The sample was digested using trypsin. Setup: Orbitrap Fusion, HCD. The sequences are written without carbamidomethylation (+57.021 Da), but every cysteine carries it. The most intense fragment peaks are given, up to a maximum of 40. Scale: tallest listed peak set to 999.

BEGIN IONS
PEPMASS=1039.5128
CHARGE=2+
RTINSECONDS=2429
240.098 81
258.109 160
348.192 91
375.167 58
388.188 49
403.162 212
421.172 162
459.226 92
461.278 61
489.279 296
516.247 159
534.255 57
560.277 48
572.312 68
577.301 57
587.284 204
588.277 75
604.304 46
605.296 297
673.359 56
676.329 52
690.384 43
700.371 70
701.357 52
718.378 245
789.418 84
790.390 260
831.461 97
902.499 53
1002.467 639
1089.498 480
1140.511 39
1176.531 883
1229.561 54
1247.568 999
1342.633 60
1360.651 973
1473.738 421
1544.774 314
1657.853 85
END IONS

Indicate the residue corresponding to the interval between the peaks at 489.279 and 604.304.
The residue mass of aspartate (D) is 115.027, which matches the gap of 115.025.

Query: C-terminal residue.
Arginine, symbol R.

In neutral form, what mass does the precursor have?
Result 2077.011 Da; calc: (m/z − 1.00728) × 2.

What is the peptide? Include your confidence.
EQYLAILASSPDWDGSVAR - secure

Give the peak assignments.
y12 (1247.57), y13 (1360.65), y11 (1176.53), y9 (1002.47), y10 (1089.50), y14 (1473.74), y15 (1544.77), b5 (605.30), y5 (489.28), y7 (790.39), b6 (718.38), b3-H2O (403.16), b5-H2O (587.28), b3 (421.17), b2 (258.11), b4-H2O (516.25), b7 (831.46), YLA internal (348.19), y16 (1657.85), b2-H2O (240.10), b6-H2O (700.37), YLAI internal (461.28), y13-H2O (1342.63), b4 (534.26), a5 (577.30), y12-H2O (1229.56), b8 (902.50), b6-NH3 (701.36), y6 (604.30), a6 (690.38)

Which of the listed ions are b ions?
b2, b3, b4, b5, b6, b7 and b8.

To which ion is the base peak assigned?
m/z 1247.568 corresponds to y12, i.e. the last 12 residues (ASSPDWDGSVAR), charge 1+.